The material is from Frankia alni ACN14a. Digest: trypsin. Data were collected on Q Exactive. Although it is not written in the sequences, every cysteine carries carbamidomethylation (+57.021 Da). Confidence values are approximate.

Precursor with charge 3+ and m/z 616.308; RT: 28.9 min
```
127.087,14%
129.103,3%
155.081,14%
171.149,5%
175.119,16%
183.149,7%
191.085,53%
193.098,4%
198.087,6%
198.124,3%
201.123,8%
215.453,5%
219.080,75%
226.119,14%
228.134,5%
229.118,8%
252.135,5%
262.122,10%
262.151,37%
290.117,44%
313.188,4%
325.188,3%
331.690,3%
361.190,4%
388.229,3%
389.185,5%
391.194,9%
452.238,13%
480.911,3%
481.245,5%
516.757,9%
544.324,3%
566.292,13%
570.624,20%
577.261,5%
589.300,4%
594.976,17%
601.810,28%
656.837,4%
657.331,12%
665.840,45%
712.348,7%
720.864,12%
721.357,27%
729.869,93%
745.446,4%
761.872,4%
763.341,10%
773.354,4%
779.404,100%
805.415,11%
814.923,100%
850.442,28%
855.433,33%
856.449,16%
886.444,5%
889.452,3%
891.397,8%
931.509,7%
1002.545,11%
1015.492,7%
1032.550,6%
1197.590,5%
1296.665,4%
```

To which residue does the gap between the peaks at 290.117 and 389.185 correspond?
The gap equals 99.068 and corresponds to valine (V), which has a residue mass of 99.068.

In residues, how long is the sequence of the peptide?
Residue count: 17.

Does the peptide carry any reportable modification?
Yes, the peptide is modified: oxidation on M1.

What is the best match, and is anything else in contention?
M(+15.99)AAVQQAVELGRGEESR
Confidence: 99%

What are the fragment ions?
175.119	y1
262.151	y2
391.194	y3
577.261	y5
452.238	y8 2+
516.757	y9 2+
566.292	y10 2+
601.810	y11 2+
665.840	y12 2+
729.869	y13 2+
779.404	y14 2+
814.923	y15 2+
850.442	y16 2+
219.080	b2
290.117	b3
389.185	b4
773.354	y7-NH3
886.444	y8-NH3
656.837	y12-H2O 2+
657.331	y12-NH3 2+
720.864	y13-H2O 2+
721.357	y13-NH3 2+
155.081	b2-CH4SO
226.119	b3-CH4SO
325.188	b4-CH4SO
191.085	a2
262.122	a3
361.190	a4
594.976	parent-CH4SO 3+
201.123	int. VE-CO
228.134	int. VQ
229.118	int. VE